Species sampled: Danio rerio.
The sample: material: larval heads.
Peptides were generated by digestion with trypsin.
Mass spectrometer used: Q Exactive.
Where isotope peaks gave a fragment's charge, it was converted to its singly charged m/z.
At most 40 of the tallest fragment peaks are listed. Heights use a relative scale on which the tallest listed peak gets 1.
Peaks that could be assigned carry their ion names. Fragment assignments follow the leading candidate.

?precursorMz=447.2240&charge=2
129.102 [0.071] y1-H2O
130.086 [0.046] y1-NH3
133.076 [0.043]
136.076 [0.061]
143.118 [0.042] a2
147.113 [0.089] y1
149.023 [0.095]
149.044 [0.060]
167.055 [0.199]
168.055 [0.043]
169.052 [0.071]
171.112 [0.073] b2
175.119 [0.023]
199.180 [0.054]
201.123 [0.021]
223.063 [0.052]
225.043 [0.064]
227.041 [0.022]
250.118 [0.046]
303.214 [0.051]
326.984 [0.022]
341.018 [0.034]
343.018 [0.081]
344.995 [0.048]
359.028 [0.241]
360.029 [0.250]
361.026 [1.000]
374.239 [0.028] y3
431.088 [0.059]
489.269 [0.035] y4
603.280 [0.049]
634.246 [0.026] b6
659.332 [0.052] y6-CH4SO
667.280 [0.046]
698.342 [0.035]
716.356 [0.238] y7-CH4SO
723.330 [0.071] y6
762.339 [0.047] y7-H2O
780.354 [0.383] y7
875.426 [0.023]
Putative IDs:
- IGSM[Oxidation]DNIK 99%
Modified residues: oxidation on M4 | Molecular formula: C36H64N10O14S | Precursor mass error: +1.2 ppm | Intensity explained: 30% | Bonds covered: 6 of 7 | Taxon: Danio rerio | Measured neutral mass: 892.433 Da